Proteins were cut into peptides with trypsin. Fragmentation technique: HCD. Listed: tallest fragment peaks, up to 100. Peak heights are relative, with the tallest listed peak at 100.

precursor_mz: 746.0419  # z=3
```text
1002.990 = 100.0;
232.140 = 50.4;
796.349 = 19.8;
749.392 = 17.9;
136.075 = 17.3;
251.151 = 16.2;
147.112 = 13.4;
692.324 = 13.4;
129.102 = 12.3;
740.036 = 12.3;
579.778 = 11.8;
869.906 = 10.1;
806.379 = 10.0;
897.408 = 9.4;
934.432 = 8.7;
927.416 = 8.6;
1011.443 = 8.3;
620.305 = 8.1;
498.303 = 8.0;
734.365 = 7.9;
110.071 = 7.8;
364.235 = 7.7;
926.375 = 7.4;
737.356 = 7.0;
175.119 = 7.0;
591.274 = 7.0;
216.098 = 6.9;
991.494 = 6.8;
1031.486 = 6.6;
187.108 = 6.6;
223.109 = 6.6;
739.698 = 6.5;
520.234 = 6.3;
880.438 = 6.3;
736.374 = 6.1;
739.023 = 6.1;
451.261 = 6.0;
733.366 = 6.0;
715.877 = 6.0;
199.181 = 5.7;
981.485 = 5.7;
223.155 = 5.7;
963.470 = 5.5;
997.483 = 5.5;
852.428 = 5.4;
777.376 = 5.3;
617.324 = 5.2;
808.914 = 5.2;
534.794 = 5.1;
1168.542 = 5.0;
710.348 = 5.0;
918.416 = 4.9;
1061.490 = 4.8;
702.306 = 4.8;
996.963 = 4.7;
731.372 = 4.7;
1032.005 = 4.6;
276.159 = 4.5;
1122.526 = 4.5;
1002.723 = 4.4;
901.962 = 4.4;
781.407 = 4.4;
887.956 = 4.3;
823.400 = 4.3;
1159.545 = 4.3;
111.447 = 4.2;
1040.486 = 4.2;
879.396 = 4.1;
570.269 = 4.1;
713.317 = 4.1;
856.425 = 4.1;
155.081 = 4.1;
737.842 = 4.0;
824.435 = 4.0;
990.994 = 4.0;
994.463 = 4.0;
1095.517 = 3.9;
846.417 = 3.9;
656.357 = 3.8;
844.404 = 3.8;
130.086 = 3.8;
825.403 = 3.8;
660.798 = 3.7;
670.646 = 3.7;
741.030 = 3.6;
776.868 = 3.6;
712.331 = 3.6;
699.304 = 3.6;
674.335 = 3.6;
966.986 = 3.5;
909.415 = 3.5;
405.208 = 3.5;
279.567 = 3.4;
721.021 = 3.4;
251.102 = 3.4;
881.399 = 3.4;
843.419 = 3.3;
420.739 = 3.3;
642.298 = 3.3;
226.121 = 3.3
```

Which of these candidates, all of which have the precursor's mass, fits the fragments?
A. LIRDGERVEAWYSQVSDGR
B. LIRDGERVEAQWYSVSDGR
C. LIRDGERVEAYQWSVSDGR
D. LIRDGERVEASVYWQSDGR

Candidate C.

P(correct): 0.99
Fragment annotation: Y immonium (136.075), y1 (175.119), int(SV) (187.108), a2 (199.181), y2 (232.140), b7++ (420.739), b4 (498.303), b9++ (534.794), y6 (620.305), b12++ (715.877), prec-H2O+++ (740.036), y13++ (776.868), y13++ M+1 (777.376), y7 (806.379), b13++ (808.914), b14-H2O++ (843.419), b14++ (852.428), y15++ (869.906), b15++ (901.962), y16-H2O++ (918.416), y16++ (927.416), y8 (934.432), y17-NH3++ (996.963), b17++ (1002.990), y10 (1168.542)
Likely interfering peptide: LHISPSNMTNQNTPEYMEK/3 at m/z 745.34, with y1 (147.112), b2 (251.151), b3 (364.235), y5 (699.304), b7 (749.392), y6 (796.349), b8 (880.438), b9 (981.485), y8 (1011.443), b10 (1095.517)